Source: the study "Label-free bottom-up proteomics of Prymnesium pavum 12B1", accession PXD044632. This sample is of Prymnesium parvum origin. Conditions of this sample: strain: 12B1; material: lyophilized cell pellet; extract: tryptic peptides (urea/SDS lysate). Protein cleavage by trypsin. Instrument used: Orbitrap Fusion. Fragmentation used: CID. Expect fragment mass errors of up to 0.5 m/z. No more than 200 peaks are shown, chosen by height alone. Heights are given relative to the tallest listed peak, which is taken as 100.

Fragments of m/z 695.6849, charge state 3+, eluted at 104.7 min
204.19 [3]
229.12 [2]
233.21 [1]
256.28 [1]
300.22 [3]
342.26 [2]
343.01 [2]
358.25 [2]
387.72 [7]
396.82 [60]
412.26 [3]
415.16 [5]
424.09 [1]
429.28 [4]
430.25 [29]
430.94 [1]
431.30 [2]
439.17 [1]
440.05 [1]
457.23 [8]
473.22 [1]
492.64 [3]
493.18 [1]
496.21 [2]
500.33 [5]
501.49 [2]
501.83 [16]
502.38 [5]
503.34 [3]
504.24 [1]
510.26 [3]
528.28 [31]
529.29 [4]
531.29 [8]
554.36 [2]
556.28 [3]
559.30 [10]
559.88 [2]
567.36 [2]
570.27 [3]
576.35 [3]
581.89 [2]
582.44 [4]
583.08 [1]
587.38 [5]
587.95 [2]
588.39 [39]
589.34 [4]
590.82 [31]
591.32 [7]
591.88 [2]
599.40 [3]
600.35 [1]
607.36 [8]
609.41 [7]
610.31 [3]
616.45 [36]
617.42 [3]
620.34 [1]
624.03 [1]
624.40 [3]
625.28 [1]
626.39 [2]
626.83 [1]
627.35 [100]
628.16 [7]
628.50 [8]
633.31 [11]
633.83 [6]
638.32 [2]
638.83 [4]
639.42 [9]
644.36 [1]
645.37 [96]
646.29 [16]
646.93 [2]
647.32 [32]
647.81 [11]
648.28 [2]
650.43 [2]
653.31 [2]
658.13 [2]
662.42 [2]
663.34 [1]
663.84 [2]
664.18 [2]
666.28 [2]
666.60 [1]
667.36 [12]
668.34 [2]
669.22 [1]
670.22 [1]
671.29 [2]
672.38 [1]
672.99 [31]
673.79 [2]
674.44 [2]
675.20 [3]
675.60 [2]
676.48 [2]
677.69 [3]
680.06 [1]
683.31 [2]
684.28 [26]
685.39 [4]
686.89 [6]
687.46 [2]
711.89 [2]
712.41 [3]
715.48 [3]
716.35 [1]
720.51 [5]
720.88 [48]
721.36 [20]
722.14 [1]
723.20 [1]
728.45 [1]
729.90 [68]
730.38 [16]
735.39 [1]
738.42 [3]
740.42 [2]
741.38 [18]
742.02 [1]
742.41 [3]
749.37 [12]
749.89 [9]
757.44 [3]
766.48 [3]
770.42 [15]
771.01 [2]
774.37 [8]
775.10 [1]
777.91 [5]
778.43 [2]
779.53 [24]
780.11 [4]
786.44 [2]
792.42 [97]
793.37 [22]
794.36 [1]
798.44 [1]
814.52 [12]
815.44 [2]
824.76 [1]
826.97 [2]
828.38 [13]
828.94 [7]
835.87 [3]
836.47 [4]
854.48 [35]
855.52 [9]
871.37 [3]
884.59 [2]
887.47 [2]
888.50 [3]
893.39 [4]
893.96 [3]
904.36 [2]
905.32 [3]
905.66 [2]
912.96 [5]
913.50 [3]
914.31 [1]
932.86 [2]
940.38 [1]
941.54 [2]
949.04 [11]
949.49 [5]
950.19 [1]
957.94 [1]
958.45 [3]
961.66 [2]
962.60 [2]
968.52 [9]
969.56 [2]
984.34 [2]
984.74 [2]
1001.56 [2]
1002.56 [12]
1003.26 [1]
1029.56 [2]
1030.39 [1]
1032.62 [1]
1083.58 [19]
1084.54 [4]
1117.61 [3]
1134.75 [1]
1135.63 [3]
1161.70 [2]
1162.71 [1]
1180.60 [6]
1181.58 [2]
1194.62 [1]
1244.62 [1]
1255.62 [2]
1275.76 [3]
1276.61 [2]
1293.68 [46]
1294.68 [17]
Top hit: AVEDLVGGINDPIFGGTPEGK - 0.99
Chemical formula: C92H145N23O32
Precursor error: -4.7 ppm
Bonds covered: 16 of 20
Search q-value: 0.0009
Protein's organism: Prymnesium parvum
Observed mass: 2084.033 Da
Residues whose order the peaks leave open: A1-E3, P18-E19, G20-K21
Peak labels:
204.19: y2 +GK
430.25: y4 +PE
531.29: y5 +T
588.39: y6 +G
645.37: y7 +G
792.42: y8 +F
396.82: y8(2+)
1002.56: y10 +PI
501.83: y10(2+)
1117.61: y11 +D
559.30: y11(2+)
616.45: y12(2+) +N
672.99: y13(2+) +I
729.90: y15(2+) +GG
779.53: y16(2+) +V
300.22: b3 +AVE
415.16: b4 +D
528.28: b5 +L
627.35: b6 +V
684.28: b7 +G
741.38: b8 +G
854.48: b9 +I
968.52: b10 +N
1083.58: b11 +D
1180.60: b12 +P
590.82: b12(2+)
1293.68: b13 +I
647.32: b13(2+)
720.88: b14(2+) +F
749.37: b15(2+) +G
828.38: b17(2+) +GT
412.26: y4-H2O
570.27: y6-H2O
774.37: y8-H2O
888.50: y9-NH3
770.42: y16-H2O(2+)
949.04: y19-H2O(2+)
510.26: b5-H2O
667.36: b7-NH3
529.29: b5+i
589.34: y6+i
628.16: b6+i
646.29: y7+i
668.34: b7-NH3+i
685.39: b7+i
793.37: y8+i
855.52: b9+i
969.56: b10+i
1084.54: b11+i
1181.58: b12+i
1294.68: b13+i